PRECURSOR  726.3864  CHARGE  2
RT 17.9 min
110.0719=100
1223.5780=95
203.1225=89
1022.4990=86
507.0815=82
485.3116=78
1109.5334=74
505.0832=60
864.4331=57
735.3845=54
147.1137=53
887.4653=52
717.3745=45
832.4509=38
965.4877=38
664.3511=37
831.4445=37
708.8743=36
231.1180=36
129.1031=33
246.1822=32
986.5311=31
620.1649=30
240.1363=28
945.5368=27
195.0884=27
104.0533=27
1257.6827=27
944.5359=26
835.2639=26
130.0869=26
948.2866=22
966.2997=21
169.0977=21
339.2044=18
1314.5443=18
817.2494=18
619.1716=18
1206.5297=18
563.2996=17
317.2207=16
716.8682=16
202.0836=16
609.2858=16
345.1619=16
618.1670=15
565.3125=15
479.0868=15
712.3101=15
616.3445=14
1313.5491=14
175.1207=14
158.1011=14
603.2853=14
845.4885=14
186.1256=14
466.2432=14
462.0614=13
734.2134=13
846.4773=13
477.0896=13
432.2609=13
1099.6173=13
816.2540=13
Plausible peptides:
#1 GHGTIVGLTSPAGER (confidence 0.90)
Modifications: none | Elemental formula: C61H102N20O21 | Calculated mass: 1450.7528 Da | Share of listed intensity explained: 15% | Backbone bonds with an ion: 5 of 14 | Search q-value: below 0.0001 | Residues whose order the peaks leave open: G1-H2, G3-T4, G7-E14
Annotation:
  175.1207 y1+
  887.4653 y9+
  986.5311 y10+
  1099.6173 y11+
  1257.6827 y13+
  195.0884 b2+
  466.2432 b5+
  565.3125 b6+
  110.0719 immonium H
Probably mixed in: MVNSGTEATMSAVR (2+, m/z 727.35): b2+ 231.1180, b3+ 345.1619, y4+ 432.2609, y5+ 563.2996, y6+ 664.3511, y7+ 735.3845, y8+ 864.4331, y10+ 1022.4990, y11+ 1109.5334, y12+ 1223.5780

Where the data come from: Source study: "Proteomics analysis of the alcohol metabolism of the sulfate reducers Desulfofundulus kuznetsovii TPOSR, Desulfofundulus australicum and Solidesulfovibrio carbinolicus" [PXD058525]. Label-free proteomics of sulfate-reducing bacteria grown on different alcohols as electron donors, with lactate as a non-alcohol control, to identify the alcohol dehydrogenases and aldehyde oxidoreductases used. Desulfofundulus kuznetsovii TPOSR was grown on methanol, ethanol, propanediols, butanol, pentanol and heptanol, with and without cobalt and vitamin B12. Desulfofundulus australicum and Solidesulfovibrio carbinolicus were grown on methanol, ethanol and lactate, in biological triplicates. Sample conditions: material: cells; genotype: wild type; treatment: electron donor: methanol; dose: 20 mM; medium: sulfate basal medium with cobalt and vitamin B12; time: mid-exponential phase. Digestion was done with trypsin. Setup: Orbitrap Exploris 480, HCD.